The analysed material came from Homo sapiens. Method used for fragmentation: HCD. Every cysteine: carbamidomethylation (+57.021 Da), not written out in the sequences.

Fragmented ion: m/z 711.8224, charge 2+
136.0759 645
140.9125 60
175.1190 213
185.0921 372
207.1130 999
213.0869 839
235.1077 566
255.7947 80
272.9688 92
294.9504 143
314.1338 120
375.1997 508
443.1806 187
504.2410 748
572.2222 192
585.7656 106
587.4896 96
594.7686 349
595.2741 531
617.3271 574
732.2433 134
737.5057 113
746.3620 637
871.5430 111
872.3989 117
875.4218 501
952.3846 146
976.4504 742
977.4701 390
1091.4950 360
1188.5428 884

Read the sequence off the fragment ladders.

The neutral mass is 1421.630 Da for the 2+ precursor at m/z 711.8224.

y fragments, read from the C-terminus, starting with one water and one proton (19.018):
y1 175.1190: +156.1012 = R
y3 375.1997: +200.0807 = tentatively A + E, order unknown
y4 504.2410: +129.0413 = E
y5 617.3271: +113.0861 = L/I
y6 746.3620: +129.0349 = E
y7 875.4218: +129.0598 = E
y8 976.4504: +101.0286 = T
y9 1091.4950: +115.0446 = D
y10 1188.5428: +97.0478 = P
MH+ - last y ion: 234.09 = tentatively A + Y, or F + S, or H + P, order unknown

Result: <gap 234.09>PDTEELE<gap 200.0807>R, incomplete where a mass is shown. Read L as L or I.

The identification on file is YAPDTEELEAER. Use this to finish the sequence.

The gap of 234.09 is YA, calculated 234.100.
The gap of 200.0807 is AE, calculated 200.080.
Whole peptide: calculated 1421.631 Da, measured 1421.630.

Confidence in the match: very strong, 99%
Assignments:
y1 +R 175.12
y3 +AE 375.20
y4 +E 504.24
y5 +L 617.33
y6 +E 746.36
y7 +E 875.42
y8 +T 976.45
y9 +D 1091.50
y10 +P 1188.54
y10++ 594.77
b2 +YA 235.11
y10-H2O++ 585.77
a2 207.11
int PD-CO 185.09
int PD 213.09
int PDT 314.13
int PDTE 443.18
int PDTEE 572.22
immonium Y 136.08